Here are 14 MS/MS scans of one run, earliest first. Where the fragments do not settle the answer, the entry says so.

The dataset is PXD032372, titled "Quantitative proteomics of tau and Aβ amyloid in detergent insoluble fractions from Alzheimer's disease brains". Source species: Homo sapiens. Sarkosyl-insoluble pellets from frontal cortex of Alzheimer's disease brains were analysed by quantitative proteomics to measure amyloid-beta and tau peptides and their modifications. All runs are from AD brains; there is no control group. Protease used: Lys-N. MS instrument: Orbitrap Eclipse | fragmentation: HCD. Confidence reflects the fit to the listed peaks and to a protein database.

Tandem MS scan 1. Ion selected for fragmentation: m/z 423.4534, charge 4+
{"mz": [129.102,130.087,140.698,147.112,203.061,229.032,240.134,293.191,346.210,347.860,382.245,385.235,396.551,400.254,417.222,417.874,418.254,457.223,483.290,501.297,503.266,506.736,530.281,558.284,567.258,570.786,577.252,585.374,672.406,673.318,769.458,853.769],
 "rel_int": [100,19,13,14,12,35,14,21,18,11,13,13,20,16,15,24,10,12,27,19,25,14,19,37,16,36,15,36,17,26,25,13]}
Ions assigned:
147.11	y1 +K
346.21	y3 +AQ
558.28	y5 +PD
673.32	y6 +D
503.27	b5
567.26	b10(2+)
129.10	y1-H2O
130.09	y1-NH3
457.22	y8-NH3(2+)
382.25	b4-CH4SO
Proposed sequence: KM(+15.99)LGGEEEKDPDAQK (good, 90%)
Bonds covered: 5 of 14
Organism: Homo sapiens
Further peaks fit a co-eluting peptide: KATVTPSPVKGKG (3+, m/z 423.92): b4 400.25, y6 585.37, y7 672.41, y8 769.46

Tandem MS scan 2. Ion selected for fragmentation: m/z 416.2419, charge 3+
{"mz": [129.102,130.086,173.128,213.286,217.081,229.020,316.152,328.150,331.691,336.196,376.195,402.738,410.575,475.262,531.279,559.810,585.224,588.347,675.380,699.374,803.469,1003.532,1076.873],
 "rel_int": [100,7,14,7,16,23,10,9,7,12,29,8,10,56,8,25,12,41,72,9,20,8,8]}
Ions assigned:
376.20	y3 +NRS
475.26	y4 +V
588.35	y5 +L
675.38	y6 +S
803.47	y7 +K
559.81	y10(2+) +SEV
328.15	b3-NH3
217.08	SE internal
316.15	SEV internal
Proposed sequence: KSEVKSLVNRS (firm, 99%)
Bonds covered: 6 of 10
Organism: Homo sapiens

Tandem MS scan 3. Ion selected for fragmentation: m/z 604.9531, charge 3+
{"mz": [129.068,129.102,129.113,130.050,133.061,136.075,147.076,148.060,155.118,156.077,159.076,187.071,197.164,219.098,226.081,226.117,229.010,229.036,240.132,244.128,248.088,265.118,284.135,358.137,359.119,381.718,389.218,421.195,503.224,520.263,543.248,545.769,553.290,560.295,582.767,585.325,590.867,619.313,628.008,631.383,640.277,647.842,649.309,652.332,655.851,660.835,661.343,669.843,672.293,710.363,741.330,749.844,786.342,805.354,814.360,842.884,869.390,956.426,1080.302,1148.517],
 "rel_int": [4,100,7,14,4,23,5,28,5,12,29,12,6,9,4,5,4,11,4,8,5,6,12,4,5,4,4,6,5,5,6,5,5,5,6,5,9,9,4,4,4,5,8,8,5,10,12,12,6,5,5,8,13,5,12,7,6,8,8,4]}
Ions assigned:
133.06	y1 +N
631.38	y5
381.72	y6(2+) +M
582.77	y10(2+)
640.28	y11(2+) +D
786.34	y13(2+) +YE
842.88	y14(2+) +I
649.31	b5
129.11	R immonium
136.08	Y immonium
Proposed sequence: KIYEDGDDDMKRTIN (good, 90%)
Bonds covered: 7 of 14
Organism: Homo sapiens

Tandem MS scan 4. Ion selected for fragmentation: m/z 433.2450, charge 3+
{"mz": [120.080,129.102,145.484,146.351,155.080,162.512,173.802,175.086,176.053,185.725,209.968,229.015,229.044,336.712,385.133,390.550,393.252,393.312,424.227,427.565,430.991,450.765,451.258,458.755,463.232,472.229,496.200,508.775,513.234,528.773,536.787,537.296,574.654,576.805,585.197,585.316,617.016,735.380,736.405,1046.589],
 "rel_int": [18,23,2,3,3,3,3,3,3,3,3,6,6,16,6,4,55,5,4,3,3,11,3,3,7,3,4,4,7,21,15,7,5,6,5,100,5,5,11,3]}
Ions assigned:
393.25	y6(2+)
450.77	y7(2+) +D
536.79	y9(2+) +GD
585.32	y10(2+) +P
513.23	b5
576.81	y10-NH3(2+)
496.20	b5-NH3
427.57	parent-NH3(3+)
155.08	PG internal
385.13	PGDD internal
Proposed sequence: KPGDDVRERII (good, 90%)
Bonds covered: 4 of 10
Organism: Homo sapiens

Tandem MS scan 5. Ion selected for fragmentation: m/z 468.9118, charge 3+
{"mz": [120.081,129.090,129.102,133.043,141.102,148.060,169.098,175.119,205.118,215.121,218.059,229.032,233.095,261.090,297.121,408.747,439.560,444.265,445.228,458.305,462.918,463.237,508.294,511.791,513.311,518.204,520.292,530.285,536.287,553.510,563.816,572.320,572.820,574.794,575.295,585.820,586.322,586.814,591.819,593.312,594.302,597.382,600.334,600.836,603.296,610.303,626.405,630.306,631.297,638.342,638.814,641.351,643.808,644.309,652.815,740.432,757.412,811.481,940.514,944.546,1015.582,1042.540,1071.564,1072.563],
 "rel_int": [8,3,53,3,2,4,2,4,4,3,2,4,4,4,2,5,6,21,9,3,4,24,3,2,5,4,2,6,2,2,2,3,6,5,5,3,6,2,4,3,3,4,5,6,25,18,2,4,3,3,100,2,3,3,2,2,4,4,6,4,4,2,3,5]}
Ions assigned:
458.31	y4
444.27	y7(2+) +LC(+57.02)R
530.29	y9(2+) +GD
610.30	y10(2+) +C(+57.02)
638.81	y11(2+) +G
518.20	b5
631.30	b6 +L
597.38	y5-NH3
757.41	y6-NH3
1042.54	y9-NH3
630.31	y11-NH3(2+)
169.10	b2-NH3
463.24	parent-NH3(3+)
218.06	GC(+57.02) internal
133.04	C(cam) immonium
Proposed sequence: KGC(+57.02)GDLC(+57.02)RVLRA (firm, 99%)
Bonds covered: 6 of 11
Organism: Homo sapiens

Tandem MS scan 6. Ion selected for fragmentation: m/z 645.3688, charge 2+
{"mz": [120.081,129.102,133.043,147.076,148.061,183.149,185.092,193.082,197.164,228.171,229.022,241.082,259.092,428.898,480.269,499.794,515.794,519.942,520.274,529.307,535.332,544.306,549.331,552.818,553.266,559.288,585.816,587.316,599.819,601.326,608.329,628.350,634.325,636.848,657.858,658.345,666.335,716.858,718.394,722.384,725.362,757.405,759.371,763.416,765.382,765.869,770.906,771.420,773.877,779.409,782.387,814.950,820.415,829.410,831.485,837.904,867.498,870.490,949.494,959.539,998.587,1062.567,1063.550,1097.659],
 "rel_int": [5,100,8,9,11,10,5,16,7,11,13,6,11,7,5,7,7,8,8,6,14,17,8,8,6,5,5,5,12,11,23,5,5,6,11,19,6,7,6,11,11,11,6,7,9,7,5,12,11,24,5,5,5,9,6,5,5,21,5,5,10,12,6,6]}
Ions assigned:
193.08	y2 +SS
763.42	y7
1062.57	y10 +LAD
228.17	b2 +KV
998.59	b9
499.79	b9(2+)
1097.66	b10 +V
549.33	b10(2+)
867.50	b8-H2O
Proposed sequence: KVLADTKELVSS (good, 90%)
Bonds covered: 4 of 11
Organism: Homo sapiens

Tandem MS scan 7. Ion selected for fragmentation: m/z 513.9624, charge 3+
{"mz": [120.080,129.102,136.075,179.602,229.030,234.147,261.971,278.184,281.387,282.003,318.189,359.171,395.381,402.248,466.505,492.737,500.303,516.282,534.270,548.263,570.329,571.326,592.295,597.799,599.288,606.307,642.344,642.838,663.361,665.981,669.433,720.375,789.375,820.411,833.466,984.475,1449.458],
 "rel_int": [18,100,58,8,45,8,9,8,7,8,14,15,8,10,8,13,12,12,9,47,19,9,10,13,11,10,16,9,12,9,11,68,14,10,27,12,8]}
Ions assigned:
402.25	y4
516.28	y5 +N
663.36	y6 +F
720.38	y7 +G
833.47	y8 +L
642.34	y13(2+)
129.10	b2(2+) +KK
120.08	F immonium
Proposed sequence: KKPPGAQLGFNIRGG (good, 90%)
Bonds covered: 6 of 14
Organism: Homo sapiens

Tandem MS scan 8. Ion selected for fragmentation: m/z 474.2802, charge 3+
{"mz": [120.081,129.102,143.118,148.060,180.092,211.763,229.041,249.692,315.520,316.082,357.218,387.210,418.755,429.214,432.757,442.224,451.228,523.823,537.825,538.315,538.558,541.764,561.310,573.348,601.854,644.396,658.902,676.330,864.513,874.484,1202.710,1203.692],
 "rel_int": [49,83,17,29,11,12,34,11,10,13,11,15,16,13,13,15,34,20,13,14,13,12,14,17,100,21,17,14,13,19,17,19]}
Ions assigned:
864.51	b7
432.76	b7(2+)
537.83	b9(2+) +PL
573.35	b10(2+) +A
1202.71	b11 +G
601.85	b11(2+)
Proposed sequence: KTVHERIPLAGLS (good, 90%)
Bonds covered: 4 of 12
Organism: Homo sapiens

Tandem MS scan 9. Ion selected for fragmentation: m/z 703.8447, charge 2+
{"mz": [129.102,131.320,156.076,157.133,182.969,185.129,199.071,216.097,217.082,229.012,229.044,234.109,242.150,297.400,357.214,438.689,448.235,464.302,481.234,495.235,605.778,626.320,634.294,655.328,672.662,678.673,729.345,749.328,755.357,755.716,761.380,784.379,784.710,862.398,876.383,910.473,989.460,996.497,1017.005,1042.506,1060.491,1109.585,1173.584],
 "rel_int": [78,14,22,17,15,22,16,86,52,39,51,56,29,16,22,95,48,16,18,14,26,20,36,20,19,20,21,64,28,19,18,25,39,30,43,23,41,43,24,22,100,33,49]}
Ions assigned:
234.11	y2 +QS
357.21	b3 +KEV
729.35	b6 +DEQ
876.38	b7 +M(+15.99)
438.69	b7(2+)
989.46	b8 +L
495.24	b8(2+)
1060.49	b9 +A
1173.58	b10 +I
216.10	y2-H2O
217.08	y2-NH3
996.50	b9-CH4SO
1109.59	b10-CH4SO
157.13	LA-CO internal
185.13	LA internal
242.15	IQ internal
Proposed sequence: KEVDEQM(+15.99)LAIQS (firm, 99%)
Bonds covered: 6 of 11

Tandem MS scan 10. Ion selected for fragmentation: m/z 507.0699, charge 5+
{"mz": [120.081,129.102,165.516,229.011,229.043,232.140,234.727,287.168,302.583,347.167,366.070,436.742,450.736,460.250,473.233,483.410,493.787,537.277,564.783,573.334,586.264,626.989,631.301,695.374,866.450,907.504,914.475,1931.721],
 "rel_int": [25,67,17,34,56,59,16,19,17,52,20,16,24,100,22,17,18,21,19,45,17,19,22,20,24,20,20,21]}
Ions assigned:
232.14	y2 +GR
347.17	y3 +D
460.25	y4 +L
573.33	y5 +L
287.17	y5(2+)
450.74	b7(2+)
Proposed sequence: KERVC(+57.02)NLIDSGTKEGASILLDGR (tentative, 60%)

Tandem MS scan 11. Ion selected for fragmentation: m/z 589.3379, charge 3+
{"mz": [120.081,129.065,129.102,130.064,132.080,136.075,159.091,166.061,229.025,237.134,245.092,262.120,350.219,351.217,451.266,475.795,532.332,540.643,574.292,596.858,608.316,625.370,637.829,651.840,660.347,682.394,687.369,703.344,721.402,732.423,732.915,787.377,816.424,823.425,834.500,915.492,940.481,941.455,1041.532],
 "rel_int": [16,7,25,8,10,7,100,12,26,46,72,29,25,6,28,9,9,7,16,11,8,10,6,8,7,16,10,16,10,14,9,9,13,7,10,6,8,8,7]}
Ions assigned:
574.29	y6
703.34	y7 +E
816.42	y8 +L
915.49	y9 +V
475.80	b9(2+)
532.33	b10(2+) +L
596.86	b11(2+) +E
625.37	b12(2+) +G
732.42	b14(2+) +VD
129.07	y2-H2O
608.32	b6-NH3
721.40	b7-NH3
834.50	b8-NH3
Proposed sequence: (+42.01)-AARRGALIVLEGVDRAG (good, 90%)
Bonds covered: 6 of 16
Organism: Homo sapiens

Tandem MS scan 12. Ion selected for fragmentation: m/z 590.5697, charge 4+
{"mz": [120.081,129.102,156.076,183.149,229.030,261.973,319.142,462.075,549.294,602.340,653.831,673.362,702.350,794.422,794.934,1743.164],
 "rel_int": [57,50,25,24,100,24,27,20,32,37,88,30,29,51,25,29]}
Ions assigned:
156.08	y1 +H
319.14	y2 +Y
602.34	y5 +AVL
673.36	y6 +A
653.83	b12(2+)
702.35	b13(2+) +P
794.42	b15(2+) +LA
120.08	F immonium
Proposed sequence: KRSITFLC(+57.02)GDAGPLAVAAVLYH (good, 90%)
Bonds covered: 7 of 21
Organism: Homo sapiens

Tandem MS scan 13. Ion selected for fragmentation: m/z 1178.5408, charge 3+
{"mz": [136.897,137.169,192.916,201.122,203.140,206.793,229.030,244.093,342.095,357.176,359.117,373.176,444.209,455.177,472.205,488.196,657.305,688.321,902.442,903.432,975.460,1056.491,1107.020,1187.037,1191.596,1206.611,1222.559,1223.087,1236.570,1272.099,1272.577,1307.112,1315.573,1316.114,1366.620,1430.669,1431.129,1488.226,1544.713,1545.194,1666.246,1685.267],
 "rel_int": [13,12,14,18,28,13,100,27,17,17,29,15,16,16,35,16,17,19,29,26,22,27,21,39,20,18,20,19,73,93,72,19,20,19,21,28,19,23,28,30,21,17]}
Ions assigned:
203.14	y2 +LA
373.18	b3 +KED
488.20	b4 +D
688.32	b6 +SL
902.44	b8 +TI
1056.49	b19(2+)
1107.02	b20(2+) +T
1187.04	b21(2+) +C(+57.02)
1236.57	b22(2+) +V
1272.10	b23(2+) +A
1430.67	b26(2+) +STE
1544.71	b28(2+) +LD
1666.25	b30(2+) +QD
657.31	y6-NH3
1307.11	b24-NH3(2+)
201.12	SL internal
244.09	DQ internal
357.18	LDQ internal
359.12	DQD internal
472.21	LDQD internal
Proposed sequence: KEDDSLTIFGVAERDQGSYTC(+57.02)VASTELDQDLA (good, 90%)
Bonds covered: 12 of 31
Organism: Homo sapiens

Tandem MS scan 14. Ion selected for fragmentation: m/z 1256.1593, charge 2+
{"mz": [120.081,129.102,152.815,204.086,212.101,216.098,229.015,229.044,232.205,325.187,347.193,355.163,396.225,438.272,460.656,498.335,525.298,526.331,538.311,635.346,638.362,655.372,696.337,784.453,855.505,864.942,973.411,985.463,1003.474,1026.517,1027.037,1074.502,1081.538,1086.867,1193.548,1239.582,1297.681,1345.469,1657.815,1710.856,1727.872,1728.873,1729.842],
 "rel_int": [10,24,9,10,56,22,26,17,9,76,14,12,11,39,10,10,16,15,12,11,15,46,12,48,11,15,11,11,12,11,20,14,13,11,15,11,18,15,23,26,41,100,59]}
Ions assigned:
347.19	y3 +SQL
784.45	y7
855.51	y8 +A
526.33	b5
655.37	b6 +E
1727.87	b17
1026.52	b20(2+) +PNI
638.36	b6-NH3
1710.86	b17-NH3
498.34	a5
216.10	GTG internal
325.19	PNI internal
396.23	LAPN internal
438.27	PNII internal
525.30	PNIIS internal
Proposed sequence: KALNVEPDGTGLTC(+57.02)SLAPNIISQL (good, 90%)
Bonds covered: 6 of 23
Organism: Homo sapiens